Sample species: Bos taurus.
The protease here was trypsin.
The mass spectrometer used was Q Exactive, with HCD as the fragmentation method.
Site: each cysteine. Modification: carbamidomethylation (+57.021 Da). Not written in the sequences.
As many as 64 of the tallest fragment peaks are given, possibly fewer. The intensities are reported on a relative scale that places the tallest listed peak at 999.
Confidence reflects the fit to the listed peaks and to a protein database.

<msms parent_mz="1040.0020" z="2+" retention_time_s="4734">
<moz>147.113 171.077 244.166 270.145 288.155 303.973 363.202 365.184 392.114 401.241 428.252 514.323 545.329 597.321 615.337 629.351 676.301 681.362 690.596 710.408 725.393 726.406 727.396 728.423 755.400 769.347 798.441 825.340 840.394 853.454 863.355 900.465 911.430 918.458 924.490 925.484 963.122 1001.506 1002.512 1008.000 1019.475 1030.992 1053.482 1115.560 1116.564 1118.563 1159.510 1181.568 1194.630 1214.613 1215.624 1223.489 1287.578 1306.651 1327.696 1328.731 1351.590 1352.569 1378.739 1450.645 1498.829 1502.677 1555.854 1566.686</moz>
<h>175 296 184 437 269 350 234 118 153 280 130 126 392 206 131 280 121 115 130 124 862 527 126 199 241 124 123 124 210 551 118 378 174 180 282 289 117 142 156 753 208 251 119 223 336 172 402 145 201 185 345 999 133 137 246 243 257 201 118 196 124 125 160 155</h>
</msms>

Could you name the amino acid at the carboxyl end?
It is lysine (K).

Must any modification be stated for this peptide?
Yes. On the peptide: oxidation on M16.

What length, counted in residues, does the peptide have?
The peptide has 18 residues.

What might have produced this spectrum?
1) SSILLDVKPWDDETDM(+15.99)AK [high]

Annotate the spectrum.
147.113 [y1], 270.145 [b3-H2O], 288.155 [b3], 365.184 [y3], 401.241 [b4], 514.323 [b5], 629.351 [b6], 676.301 [y11++], 710.408 [b7-H2O], 728.423 [b7], 825.340 [y7], 1008.000 [prec-CH4SO++], 1030.992 [prec-H2O++], 1223.489 [y10], 1287.578 [y11-CH4SO], 1351.590 [y11], 1450.645 [y12]

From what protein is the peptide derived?
Elongation factor 1-beta (EEF1B, Q5E983), residues 140 to 157; the same sequence is also encoded elsewhere (other genes: 1).

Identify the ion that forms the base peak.
That peak, m/z 1223.489, is y10: the last 10 residues (PWDDETDMAK), charge 1+.

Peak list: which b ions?
b3, b4, b5, b6 and b7.